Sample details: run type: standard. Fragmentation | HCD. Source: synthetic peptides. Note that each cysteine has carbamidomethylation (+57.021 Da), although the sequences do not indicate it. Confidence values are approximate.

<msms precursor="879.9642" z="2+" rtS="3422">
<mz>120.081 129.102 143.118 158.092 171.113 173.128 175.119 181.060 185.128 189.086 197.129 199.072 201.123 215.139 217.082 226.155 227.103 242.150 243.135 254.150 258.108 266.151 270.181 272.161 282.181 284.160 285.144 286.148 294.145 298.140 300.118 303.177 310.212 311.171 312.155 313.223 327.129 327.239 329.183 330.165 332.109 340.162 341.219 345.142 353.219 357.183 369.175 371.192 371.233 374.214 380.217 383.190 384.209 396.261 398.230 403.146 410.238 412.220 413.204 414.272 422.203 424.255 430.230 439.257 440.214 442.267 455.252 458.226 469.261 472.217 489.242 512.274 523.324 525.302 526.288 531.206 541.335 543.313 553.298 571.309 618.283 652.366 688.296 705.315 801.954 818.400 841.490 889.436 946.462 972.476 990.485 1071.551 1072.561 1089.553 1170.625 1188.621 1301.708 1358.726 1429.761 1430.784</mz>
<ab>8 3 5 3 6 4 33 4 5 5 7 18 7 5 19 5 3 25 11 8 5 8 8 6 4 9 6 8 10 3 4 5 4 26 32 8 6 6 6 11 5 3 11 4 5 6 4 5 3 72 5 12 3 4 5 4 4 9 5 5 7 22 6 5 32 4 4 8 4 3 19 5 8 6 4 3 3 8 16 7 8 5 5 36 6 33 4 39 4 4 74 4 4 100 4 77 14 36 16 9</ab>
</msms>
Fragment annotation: 175.12 y1, 303.18 y2, 374.21 y3, 489.24 y4, 618.28 y5, 705.32 y6, 818.40 y7, 889.44 y8, 990.49 y9, 1089.55 y10, 1188.62 y11, 1301.71 y12, 1358.73 y13, 1429.76 y14, 217.08 b2, 330.17 b3, 458.23 b5, 571.31 b6, 158.09 y1-NH3, 286.15 y2-NH3, 472.22 y4-NH3, 688.30 y6-NH3, 972.48 y9-H2O, 1071.55 y10-H2O, 199.07 b2-H2O, 312.16 b3-H2O, 383.19 b4-H2O, 440.21 b5-H2O, 553.30 b6-H2O, 652.37 b7-H2O, 189.09 a2, 430.23 a5, 543.31 a6, 143.12 int. GL-CO, 171.11 int. GL, 173.13 int. SI-CO, 185.13 int. IA, 201.12 int. SI, 242.15 int. IAG, 254.15 int. SIA-H2O, 270.18 int. GLV, 272.16 int. SIA, 329.18 int. SIAG, 332.11 int. SED, 341.22 int. AGLV, 403.15 int. SEDA, 1072.56 y10-H2O isotope
Possible identities:
- ESIAGLVVTAISEDAQR: 0.99
Modifications: none
Chemical formula: C74H127N21O28
Share of listed intensity explained: 73%
Measured neutral mass: 1757.914 Da
Order not fixed by the main ion series: E1-S2